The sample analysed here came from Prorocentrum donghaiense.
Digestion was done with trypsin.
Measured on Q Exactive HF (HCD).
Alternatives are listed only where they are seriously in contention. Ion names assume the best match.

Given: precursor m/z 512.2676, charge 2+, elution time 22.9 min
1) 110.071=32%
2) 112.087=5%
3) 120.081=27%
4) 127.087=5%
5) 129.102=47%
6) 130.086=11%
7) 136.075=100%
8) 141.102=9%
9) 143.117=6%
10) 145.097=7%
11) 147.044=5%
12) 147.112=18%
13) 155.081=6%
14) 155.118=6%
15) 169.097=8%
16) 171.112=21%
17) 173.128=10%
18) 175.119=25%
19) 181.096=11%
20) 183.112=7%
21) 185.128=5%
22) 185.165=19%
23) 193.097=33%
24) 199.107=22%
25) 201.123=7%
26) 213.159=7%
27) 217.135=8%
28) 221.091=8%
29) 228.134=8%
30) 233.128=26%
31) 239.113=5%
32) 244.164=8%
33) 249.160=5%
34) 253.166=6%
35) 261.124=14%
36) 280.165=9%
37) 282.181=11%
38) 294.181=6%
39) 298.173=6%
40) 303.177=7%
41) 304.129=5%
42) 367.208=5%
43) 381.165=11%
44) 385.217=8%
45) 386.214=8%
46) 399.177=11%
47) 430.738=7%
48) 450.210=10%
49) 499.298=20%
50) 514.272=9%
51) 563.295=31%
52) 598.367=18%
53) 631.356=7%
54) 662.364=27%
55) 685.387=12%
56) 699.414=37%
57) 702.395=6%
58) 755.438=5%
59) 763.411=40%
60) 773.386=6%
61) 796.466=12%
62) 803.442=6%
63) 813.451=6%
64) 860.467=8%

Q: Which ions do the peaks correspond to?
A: imm. R-NH3 = 112.087 | imm. Y = 136.075 | y1 = 175.119 | a2 = 233.128 | b2 = 261.124 | internal PTV-H2O = 280.165 | internal PTV = 298.173 | y2 = 303.177 | y3-CH4SO = 386.214 | y7^2+ = 430.738 | y3 = 450.210 | y4-CH4SO = 499.298 | y4 = 563.295 | y5-CH4SO = 598.367 | y5 = 662.364 | y6-CH4SO = 699.414 | y6 = 763.411 | y7-CH4SO = 796.466 | y7 = 860.467

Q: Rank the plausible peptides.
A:
- YPTVIM(ox)QR (0.99)

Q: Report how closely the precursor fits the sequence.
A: theoretical_mz=512.2682; error=-1.2 ppm.